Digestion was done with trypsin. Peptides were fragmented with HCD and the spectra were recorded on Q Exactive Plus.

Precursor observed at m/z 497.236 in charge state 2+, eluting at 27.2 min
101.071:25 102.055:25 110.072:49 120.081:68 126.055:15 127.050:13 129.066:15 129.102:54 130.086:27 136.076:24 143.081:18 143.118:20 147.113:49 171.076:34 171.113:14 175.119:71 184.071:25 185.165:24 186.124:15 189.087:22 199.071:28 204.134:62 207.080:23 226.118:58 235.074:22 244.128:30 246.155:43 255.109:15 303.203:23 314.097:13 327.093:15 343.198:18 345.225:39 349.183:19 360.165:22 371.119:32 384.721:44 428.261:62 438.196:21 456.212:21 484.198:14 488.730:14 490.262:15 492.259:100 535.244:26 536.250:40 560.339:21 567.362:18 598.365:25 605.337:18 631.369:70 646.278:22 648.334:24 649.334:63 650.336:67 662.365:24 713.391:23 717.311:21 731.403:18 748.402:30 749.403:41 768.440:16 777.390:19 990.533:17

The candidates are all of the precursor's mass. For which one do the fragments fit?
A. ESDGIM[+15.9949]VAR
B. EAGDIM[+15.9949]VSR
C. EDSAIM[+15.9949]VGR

Option A: ESDGIM[+15.9949]VAR.

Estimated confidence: almost certain, 99%
Interpreted peaks:
a1	102.055
y1	175.119
a2	189.087
b2-18	199.071
y2	246.155
b3-18	314.097
y3	345.225
b4-18	371.119
y4-64	428.261
b5-18	484.198
y4	492.259
y6-64	598.365
y5	605.337
y6	662.365
y7-64	713.391
y7	777.390
Further peaks fit a co-eluting peptide: GSVVIADSSR/2 at m/z 495.76, with b3 244.128, b4 343.198, y3 349.183, y5 535.244, y6 648.334